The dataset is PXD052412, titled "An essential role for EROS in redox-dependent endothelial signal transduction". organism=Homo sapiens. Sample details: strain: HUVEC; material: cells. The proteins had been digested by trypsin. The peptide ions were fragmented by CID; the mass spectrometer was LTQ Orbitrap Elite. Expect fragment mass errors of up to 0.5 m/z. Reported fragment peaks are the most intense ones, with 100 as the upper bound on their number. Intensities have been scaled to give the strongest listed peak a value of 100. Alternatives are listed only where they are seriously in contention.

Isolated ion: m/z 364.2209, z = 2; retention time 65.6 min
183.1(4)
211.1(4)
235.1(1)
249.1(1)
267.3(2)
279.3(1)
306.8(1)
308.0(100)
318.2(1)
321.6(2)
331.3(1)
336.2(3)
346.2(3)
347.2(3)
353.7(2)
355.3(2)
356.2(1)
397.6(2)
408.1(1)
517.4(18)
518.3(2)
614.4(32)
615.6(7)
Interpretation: LPLDAAK
Confidence: 0.85
Modifications: none
Elemental formula: C33H58N8O10
Calculated mass: 726.4276 Da
Intensity explained: 86%
Cleavages seen: 2 of 6
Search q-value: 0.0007
Observed mass: 726.427 Da
Annotation: y5 = 517.4, y6 = 614.4, y6++ = 308.0, b2 = 211.1, a2 = 183.1, y5 isotope = 518.3, y6 isotope = 615.6